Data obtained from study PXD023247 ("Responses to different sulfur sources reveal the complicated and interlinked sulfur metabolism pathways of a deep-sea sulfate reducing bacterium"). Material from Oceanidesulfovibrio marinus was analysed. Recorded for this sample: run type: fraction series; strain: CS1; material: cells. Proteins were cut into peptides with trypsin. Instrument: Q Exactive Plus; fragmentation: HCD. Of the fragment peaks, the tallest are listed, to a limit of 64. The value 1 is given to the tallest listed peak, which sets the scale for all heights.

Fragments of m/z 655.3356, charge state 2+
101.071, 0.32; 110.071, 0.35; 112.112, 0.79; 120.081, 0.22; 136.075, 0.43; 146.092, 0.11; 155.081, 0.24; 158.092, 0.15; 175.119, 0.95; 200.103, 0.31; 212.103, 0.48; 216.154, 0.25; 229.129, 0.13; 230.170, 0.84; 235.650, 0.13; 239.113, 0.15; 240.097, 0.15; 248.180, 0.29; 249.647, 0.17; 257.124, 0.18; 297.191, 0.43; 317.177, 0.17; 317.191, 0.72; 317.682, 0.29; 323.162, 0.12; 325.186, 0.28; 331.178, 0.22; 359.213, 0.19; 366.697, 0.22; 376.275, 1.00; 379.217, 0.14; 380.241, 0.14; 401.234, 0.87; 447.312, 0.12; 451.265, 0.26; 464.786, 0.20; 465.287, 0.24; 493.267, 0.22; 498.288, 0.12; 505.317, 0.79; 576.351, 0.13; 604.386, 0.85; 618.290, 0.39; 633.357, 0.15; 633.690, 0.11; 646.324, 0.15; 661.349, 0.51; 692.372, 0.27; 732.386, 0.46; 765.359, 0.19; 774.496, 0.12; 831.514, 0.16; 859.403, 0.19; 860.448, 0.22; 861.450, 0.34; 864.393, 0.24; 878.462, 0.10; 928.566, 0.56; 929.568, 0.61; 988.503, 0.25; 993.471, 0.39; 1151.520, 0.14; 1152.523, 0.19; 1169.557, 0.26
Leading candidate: (tmt)-EGSDFLDAAR - 0.99
Modified residues: a TMT 6/10/11-plex tag on the N-terminus; Precursor mass error: +4.1 ppm; Matched intensity: 23%; Bonds covered: 5 of 9; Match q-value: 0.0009
Ions assigned: [(120.081, "F immonium"), (158.092, "y1-NH3"), (175.119, "y1"), (229.129, "y2-NH3"), (230.170, "tag ion"), (317.191, "y3"), (359.213, "b1"), (618.290, "b4"), (646.324, "prec-H2O++"), (692.372, "y6"), (765.359, "b5"), (993.471, "b7")]